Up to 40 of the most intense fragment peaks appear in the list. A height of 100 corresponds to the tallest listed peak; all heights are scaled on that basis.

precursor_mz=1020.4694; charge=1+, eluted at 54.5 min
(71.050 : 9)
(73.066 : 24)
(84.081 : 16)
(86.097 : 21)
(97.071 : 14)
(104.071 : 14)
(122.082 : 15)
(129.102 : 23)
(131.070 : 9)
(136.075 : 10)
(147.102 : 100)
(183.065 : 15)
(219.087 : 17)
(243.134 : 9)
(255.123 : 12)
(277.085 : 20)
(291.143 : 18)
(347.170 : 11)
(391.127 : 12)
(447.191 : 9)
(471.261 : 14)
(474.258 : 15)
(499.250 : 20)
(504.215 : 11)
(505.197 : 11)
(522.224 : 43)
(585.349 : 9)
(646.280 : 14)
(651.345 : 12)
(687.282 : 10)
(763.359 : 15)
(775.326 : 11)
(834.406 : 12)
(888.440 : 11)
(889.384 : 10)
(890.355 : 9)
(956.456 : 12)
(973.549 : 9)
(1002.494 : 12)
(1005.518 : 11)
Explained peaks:
522.22  y4
243.13  b2 +LE
499.25  b4 +QQ
646.28  b5 +M[Oxidation]
775.33  b6 +E
889.38  b7 +N
504.22  y4-H2O
505.20  y4-NH3
890.36  y7-NH3
391.13  int(M[Oxidation]EN)
86.10  imm(L/I)
Proposed peptide: LEQQM[Oxidation]ENL
Conf.: 45%
Also possible: GEAAGIM[Oxidation]ENI (45%)
More than one peptide fits the precursor and some of the fragments.

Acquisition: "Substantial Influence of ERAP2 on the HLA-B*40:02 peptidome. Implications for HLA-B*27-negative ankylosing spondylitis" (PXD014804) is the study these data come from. Sample source (organism): Homo sapiens. Conditions of this sample: strain: HMy2.C1R transfected with HLA-B*40:02; material: B lymphoblastoid cells; extract: HLA class I-bound peptides (W6/32 immunoaffinity, acid elution). Note that the peptides were measured with no protease digestion. Mass spectrometer: Q Exactive. Fragmentation method: HCD.